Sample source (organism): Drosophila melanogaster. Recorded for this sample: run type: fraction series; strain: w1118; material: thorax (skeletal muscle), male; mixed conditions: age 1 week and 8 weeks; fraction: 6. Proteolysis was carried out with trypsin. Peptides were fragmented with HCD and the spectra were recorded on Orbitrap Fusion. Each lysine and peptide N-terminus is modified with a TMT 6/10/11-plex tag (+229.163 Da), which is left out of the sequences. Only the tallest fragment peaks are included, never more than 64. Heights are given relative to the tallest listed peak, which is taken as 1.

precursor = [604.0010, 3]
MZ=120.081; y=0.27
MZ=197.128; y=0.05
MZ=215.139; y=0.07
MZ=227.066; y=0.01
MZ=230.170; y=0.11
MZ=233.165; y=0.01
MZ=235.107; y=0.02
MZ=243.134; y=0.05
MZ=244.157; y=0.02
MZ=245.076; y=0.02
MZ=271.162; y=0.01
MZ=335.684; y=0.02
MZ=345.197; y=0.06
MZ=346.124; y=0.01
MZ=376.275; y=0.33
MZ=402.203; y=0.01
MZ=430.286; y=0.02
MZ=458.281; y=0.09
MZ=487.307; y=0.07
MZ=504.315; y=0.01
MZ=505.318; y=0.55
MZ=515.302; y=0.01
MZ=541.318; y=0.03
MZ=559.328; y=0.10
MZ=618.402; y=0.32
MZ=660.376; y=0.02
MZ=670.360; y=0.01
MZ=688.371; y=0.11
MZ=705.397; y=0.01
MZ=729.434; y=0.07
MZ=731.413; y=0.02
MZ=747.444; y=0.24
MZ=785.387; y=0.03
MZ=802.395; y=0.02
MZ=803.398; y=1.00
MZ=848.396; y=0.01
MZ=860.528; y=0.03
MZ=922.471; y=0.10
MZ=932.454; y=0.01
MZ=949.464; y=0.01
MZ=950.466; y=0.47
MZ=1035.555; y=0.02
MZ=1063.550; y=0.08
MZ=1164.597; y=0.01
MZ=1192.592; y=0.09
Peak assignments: 376.275 y1 +K; 505.318 y2 +E; 618.402 y3 +I; 747.444 y4 +E; 860.528 y5 +L; 345.197 b1 +D; 458.281 b2 +I; 559.328 b3 +T; 688.371 b4 +E; 803.398 b5 +D; 950.466 b6 +F; 1063.550 b7 +L; 1192.592 b8 +E; 487.307 y2-H2O; 244.157 y2-H2O++; 729.434 y4-H2O; 541.318 b3-H2O; 670.360 b4-H2O; 785.387 b5-H2O; 932.454 b6-H2O; 430.286 a2; 660.376 a4; 922.471 a6; 1035.555 a7; 1164.597 a8; 197.128 internal-IT-H2O; 215.139 internal-IT; 227.066 internal-ED-H2O; 243.134 internal-LE; 245.076 internal-ED; 346.124 internal-TED; 120.081 imm F; 230.170 intact tag
Candidate peptides:
* DITEDFLEIEK	99%
Theoretical neutral mass: 1808.9813 Da | Error: -0.1 ppm | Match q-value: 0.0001 | Species: Drosophila melanogaster | Precursor neutral mass: 1808.981 Da | Order not shown by the fragments: none